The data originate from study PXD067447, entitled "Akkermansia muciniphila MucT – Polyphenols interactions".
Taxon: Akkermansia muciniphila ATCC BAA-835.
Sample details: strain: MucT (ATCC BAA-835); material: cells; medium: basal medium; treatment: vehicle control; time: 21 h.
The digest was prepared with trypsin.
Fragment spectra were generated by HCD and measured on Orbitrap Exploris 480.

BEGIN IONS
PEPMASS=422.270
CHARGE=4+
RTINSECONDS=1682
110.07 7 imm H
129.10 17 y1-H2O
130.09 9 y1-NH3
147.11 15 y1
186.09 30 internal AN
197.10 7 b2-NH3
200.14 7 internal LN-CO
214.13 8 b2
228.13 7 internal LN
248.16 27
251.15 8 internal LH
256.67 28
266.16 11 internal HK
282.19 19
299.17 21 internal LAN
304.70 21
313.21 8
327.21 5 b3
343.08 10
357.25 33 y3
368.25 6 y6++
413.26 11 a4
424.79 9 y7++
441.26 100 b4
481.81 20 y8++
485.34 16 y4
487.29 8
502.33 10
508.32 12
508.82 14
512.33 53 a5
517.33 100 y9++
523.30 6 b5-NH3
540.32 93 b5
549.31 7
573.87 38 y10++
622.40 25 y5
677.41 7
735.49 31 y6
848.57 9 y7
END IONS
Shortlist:
* GRLNVLANILHKPLK: very strong
Monoisotopic mass: 1685.0464 Da | Share of listed intensity explained: 81% | Bonds covered: 12 of 14 | Taxon: Akkermansia muciniphila | Measured neutral mass: 1685.051 Da | Order not fixed by the main ion series: G1-R2, P13-L14